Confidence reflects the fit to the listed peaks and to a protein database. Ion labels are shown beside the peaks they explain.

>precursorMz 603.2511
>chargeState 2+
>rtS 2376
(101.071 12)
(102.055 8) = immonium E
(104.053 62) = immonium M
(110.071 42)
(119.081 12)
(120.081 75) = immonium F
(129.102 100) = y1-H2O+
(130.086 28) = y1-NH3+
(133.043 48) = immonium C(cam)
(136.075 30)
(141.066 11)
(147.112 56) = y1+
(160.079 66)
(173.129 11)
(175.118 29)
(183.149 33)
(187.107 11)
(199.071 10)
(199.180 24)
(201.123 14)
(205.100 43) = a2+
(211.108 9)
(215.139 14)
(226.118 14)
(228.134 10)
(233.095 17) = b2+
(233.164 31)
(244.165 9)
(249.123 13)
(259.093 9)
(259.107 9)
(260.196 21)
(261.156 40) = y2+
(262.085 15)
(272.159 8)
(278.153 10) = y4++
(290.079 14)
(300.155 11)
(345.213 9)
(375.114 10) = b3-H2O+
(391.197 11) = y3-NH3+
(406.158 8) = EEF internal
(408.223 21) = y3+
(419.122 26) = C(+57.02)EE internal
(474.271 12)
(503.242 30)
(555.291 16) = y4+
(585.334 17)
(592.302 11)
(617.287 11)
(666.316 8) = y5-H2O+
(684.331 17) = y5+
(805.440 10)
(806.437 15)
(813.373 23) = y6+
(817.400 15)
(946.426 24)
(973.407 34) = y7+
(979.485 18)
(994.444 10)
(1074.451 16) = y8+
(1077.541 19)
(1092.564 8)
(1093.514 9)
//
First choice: MTC(+57.02)EEFFNK
Estimated confidence: very strong
PTMs: carbamidomethylation on C3
Chemical formula: C52H76N12O17S2
Mass error: -1.4 ppm
Backbone bonds with an ion: 8 of 8
From protein: Amine oxidase (LOC116296481, A0A6P8HYH7)
Location: 147-155
Residues the ladder does not order: none

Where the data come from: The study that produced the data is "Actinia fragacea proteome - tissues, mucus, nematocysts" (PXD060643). Origin (species): Actinia fragacea. Conditions of this sample: material: nematocysts; extract: SDT buffer protein extract, trypsin digest. Peptides were produced with trypsin as the protease. Note that the instrument was Q Exactive HF.